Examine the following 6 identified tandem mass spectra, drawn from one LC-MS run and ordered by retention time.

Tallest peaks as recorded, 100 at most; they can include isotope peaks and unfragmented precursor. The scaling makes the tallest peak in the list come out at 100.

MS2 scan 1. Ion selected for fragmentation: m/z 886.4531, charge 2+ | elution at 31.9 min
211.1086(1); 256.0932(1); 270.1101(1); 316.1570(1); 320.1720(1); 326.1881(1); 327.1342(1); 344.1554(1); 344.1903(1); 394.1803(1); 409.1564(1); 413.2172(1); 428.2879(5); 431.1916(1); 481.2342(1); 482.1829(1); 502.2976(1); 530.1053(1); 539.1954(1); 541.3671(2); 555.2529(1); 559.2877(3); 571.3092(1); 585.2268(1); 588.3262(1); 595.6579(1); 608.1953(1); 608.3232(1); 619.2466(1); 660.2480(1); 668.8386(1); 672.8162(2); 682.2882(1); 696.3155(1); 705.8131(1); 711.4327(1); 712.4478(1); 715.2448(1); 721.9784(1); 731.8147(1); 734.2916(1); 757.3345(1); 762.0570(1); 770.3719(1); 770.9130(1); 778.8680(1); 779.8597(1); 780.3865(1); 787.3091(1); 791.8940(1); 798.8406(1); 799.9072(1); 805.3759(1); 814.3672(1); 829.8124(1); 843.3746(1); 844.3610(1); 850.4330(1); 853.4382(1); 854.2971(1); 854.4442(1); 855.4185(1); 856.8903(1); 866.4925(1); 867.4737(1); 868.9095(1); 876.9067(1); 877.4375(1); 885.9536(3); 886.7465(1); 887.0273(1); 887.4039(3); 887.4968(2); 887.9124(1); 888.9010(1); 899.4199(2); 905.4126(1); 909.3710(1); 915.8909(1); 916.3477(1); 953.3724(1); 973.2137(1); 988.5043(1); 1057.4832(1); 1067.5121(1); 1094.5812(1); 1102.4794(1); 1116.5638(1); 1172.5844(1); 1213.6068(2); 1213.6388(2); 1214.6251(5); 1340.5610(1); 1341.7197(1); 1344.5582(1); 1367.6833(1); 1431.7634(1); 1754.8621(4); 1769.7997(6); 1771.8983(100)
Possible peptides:
1. SQQSKPQDASC(pam)LPALK, 90%
Modified residues: propionamide on C11
Elemental formula: C74H126N22O26S
Mass error: -1.0 ppm
Cleavages seen: 9 of 15
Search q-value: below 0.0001
Peak assignments:
428.2879 → y4
541.3671 → y5
988.5043 → y9
1116.5638 → y10
1213.6388 → y11
1341.7197 → y12
344.1554 → b3
431.1916 → b4
559.2877 → b5
899.4199 → b8
1057.4832 → b10
672.8162 → b12++
327.1342 → b3-NH3
316.1570 → a3
877.4375 → precursor-H2O++
1771.8983 → precursor

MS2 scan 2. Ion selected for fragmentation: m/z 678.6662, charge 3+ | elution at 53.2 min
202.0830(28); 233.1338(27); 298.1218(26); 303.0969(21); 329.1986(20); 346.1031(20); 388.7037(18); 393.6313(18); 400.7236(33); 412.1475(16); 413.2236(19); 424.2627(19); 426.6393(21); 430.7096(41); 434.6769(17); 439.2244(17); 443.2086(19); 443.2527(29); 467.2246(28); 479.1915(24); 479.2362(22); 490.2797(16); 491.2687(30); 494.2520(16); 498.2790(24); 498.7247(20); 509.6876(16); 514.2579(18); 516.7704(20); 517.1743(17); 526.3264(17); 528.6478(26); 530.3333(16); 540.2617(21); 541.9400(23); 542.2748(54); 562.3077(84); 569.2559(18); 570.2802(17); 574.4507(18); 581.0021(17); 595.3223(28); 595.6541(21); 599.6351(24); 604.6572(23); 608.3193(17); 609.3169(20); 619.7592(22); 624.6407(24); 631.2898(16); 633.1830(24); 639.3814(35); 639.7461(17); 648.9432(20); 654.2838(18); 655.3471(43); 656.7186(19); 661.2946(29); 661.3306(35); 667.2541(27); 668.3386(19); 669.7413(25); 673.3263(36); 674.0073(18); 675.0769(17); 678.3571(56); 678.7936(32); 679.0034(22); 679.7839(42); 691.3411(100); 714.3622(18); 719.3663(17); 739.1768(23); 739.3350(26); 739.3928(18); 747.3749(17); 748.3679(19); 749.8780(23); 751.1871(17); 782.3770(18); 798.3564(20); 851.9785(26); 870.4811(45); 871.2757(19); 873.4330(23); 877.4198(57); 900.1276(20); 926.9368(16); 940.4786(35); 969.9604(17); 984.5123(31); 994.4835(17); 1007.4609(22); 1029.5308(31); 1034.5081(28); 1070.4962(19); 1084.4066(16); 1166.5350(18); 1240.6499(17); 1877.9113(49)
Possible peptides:
1. YHAAVLTNSAEWEAAC(pam)VK, 90%
Modified residues: propionamide on C16
Elemental formula: C90H136N24O28S
Mass error: +4.5 ppm
Cleavages seen: 8 of 17
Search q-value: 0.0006
Peak assignments:
491.2687 → y4
562.3077 → y5
691.3411 → y6
877.4198 → y7
443.2086 → b4
542.2748 → b5
655.3471 → b6
479.2362 → b9++
673.3263 → y6-H2O
430.7096 → y7-NH3++
631.2898 → y11-NH3++
926.9368 → y17-H2O++
570.2802 → b11-H2O++

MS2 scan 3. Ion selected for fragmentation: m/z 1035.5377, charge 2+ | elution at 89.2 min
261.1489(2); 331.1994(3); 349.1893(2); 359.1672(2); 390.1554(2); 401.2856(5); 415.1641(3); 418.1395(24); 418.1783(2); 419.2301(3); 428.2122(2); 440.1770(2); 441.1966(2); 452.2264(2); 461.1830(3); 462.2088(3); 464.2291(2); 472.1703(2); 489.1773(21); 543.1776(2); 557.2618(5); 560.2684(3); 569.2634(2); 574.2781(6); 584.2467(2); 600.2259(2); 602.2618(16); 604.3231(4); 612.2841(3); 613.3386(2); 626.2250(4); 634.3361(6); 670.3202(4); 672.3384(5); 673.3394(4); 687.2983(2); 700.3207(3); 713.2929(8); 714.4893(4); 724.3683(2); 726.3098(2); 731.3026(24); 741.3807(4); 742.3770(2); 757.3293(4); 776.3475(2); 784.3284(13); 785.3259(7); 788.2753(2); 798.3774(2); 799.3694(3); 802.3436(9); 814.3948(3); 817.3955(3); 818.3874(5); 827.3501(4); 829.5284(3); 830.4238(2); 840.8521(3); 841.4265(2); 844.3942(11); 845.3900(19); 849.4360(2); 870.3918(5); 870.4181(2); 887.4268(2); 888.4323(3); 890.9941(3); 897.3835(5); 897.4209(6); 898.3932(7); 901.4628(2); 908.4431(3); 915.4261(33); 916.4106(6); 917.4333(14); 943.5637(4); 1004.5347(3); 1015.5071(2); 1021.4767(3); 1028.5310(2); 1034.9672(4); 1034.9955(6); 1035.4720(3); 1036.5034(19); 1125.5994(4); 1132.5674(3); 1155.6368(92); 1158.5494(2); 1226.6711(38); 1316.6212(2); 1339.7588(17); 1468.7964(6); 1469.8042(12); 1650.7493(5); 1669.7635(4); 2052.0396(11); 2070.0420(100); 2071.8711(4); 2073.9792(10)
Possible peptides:
1. C(pam)DQALELAPDDNSLLLLR, 99%
Modified residues: propionamide on C1
Elemental formula: C88H148N24O31S
Mass error: +7.0 ppm
Cleavages seen: 10 of 17
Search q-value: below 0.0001
Peak assignments:
401.2856 → y3
714.4893 → y6
943.5637 → y8
1155.6368 → y10
1226.6711 → y11
1339.7588 → y12
1468.7964 → y13
890.9941 → y16++
418.1395 → b3
489.1773 → b4
602.2618 → b5
731.3026 → b6
844.3942 → b7
915.4261 → b8
1669.7635 → b15
584.2467 → b5-H2O
713.2929 → b6-H2O
827.3501 → b7-NH3
897.4209 → b8-H2O
898.3932 → b8-NH3
461.1830 → a4
887.4268 → a8
2070.0420 → precursor
428.2122 → int. DQAL

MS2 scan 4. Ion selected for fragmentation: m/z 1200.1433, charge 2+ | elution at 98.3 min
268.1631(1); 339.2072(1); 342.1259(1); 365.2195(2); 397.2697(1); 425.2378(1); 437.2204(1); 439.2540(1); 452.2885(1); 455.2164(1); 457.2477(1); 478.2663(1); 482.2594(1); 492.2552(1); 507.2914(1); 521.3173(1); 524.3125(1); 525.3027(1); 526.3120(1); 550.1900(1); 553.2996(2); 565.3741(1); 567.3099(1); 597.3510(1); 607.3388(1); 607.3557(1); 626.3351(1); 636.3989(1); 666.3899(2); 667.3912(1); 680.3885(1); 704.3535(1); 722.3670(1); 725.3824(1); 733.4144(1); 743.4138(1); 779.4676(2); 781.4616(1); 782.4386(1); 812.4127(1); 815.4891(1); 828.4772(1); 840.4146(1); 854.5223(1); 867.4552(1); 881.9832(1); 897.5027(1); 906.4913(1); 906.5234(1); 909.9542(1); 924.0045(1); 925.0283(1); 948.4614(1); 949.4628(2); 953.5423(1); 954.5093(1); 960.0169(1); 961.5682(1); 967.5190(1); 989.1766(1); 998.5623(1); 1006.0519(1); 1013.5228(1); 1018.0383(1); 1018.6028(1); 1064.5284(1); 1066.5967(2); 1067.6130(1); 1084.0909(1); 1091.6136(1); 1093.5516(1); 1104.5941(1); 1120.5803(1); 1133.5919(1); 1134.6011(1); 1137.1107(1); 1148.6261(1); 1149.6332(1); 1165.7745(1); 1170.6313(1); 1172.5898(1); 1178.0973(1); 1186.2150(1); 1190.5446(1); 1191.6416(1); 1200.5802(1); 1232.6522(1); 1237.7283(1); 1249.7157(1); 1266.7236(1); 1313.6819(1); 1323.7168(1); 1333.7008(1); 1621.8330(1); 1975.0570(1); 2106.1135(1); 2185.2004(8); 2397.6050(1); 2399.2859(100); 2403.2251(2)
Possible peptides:
1. DVPIGAIIC(pam)ITVGKPEDIEAFK, 90%
Modified residues: propionamide on C9
Elemental formula: C109H179N25O33S
Mass error: -4.1 ppm
Cleavages seen: 13 of 21
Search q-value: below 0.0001
Peak assignments:
365.2195 → y3
722.3670 → y6
948.4614 → y8
1133.5919 → y10
1232.6522 → y11
1333.7008 → y12
867.4552 → y15++
924.0045 → y16++
1975.0570 → y18
2185.2004 → y20
425.2378 → b4
482.2594 → b5
553.2996 → b6
666.3899 → b7
779.4676 → b8
1066.5967 → b10
1266.7236 → b12
1018.0383 → b19++
2106.1135 → b20
1084.0909 → y20-H2O++
525.3027 → a6
1191.6416 → precursor-NH3++
2399.2859 → precursor
667.3912 → b7 isotope
1134.6011 → y10 isotope

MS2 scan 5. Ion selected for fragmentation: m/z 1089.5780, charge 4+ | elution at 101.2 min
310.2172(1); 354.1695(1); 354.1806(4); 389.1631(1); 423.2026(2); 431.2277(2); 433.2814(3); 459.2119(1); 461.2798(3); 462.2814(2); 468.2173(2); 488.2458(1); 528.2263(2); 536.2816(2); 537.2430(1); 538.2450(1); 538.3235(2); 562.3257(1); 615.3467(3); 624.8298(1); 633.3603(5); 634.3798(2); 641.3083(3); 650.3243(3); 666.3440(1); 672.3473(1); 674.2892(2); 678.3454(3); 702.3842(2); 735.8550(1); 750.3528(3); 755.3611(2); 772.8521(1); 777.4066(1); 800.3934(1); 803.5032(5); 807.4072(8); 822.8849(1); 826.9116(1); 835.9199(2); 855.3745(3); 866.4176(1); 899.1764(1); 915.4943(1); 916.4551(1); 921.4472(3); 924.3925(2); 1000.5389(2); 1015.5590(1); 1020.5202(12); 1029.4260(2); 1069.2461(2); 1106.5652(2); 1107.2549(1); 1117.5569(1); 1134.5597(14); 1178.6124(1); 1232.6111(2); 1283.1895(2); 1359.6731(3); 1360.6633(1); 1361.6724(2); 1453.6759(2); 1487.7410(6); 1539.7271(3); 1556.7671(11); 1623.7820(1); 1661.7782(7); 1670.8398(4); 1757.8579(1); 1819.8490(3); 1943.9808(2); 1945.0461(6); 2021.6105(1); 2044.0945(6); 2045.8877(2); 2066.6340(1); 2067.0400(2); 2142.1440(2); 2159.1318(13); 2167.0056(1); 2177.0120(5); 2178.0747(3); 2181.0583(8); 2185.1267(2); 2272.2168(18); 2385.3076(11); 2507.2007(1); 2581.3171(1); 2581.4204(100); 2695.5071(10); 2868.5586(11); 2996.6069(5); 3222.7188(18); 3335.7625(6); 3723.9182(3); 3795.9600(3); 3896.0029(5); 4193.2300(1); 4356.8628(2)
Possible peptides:
1. LALYTAC(pam)GGVNPQQC(pam)LPVLLDVGTNNEELLRDPLYIGLK, 90%
Modified residues: propionamide on C7 and propionamide on C15
Elemental formula: C194H316N50O59S2
Mass error: +2.8 ppm
Cleavages seen: 17 of 38
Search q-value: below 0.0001
Peak assignments:
803.5032 → y7
1945.0461 → y17
2044.0945 → y18
2159.1318 → y19
2272.2168 → y20
2385.3076 → y21
2581.4204 → y23
2868.5586 → y25
2996.6069 → y26
3335.7625 → y29
461.2798 → b4
562.3257 → b5
633.3603 → b6
807.4072 → b7
921.4472 → b9
1020.5202 → b10
1134.5597 → b11
1359.6731 → b13
1487.7410 → b14
1661.7782 → b15
615.3467 → b6-H2O
2067.0400 → b19-NH3
433.2814 → a4
1106.5652 → a11
468.2173 → int. NPQQ
528.2263 → int. PQQC(pam)
538.3235 → int. PVLLD
641.3083 → int. PQQC(pam)L
462.2814 → b4 isotope

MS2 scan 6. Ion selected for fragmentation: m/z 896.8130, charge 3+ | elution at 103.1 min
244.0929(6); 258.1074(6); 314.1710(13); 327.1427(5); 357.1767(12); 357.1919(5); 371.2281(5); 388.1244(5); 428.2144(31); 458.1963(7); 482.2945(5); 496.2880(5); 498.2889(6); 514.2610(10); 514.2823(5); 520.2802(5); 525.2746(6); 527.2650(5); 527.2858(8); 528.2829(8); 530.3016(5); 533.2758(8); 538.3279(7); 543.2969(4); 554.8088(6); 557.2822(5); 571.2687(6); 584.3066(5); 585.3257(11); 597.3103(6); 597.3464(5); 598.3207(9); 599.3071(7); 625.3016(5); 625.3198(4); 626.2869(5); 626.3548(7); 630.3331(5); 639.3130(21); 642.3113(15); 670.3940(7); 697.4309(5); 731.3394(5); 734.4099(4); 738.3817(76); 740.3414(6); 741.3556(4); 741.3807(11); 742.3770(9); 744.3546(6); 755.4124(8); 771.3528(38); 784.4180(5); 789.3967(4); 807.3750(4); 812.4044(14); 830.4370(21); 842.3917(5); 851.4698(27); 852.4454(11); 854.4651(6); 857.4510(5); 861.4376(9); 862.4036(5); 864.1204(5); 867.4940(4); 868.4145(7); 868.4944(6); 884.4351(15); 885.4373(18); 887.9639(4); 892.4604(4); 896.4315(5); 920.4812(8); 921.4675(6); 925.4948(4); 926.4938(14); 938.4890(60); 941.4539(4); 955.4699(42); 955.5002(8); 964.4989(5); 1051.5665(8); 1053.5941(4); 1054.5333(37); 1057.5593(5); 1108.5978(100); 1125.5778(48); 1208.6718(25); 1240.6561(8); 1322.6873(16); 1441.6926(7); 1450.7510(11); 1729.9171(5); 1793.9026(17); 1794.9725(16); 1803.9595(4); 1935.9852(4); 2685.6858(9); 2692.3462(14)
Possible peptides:
1. AELAEQEIAVALQDVGISLVNNYTK, 99%
Modified residues: none
Elemental formula: C118H194N30O41
Mass error: +5.7 ppm
Cleavages seen: 17 of 24
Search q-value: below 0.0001
Peak assignments:
525.2746 → y4
639.3130 → y5
738.3817 → y6
851.4698 → y7
938.4890 → y8
1051.5665 → y9
1108.5978 → y10
554.8088 → y10++
1322.6873 → y12
1450.7510 → y13
314.1710 → b3
514.2610 → b5
642.3113 → b6
771.3528 → b7
884.4351 → b8
955.4699 → b9
1054.5333 → b10
1125.5778 → b11
920.4812 → y8-H2O
921.4675 → y8-NH3
244.0929 → int. QD
258.1074 → int. EQ
357.1767 → int. LQD
371.2281 → int. GISL
428.2144 → int. ALQD

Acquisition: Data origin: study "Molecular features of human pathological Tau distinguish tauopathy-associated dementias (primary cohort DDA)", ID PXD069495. Sample from Homo sapiens. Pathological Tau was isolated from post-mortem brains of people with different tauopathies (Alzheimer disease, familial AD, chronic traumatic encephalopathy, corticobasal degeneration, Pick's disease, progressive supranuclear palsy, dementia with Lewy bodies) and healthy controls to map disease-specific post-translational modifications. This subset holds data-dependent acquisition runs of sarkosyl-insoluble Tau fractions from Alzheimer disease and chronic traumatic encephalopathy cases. Recorded for this sample: material: cerebral cortex; clinical group: chronic traumatic encephalopathy; extract: sarkosyl-insoluble fraction. The enzyme used for digestion was trypsin. Run on timsTOF Pro.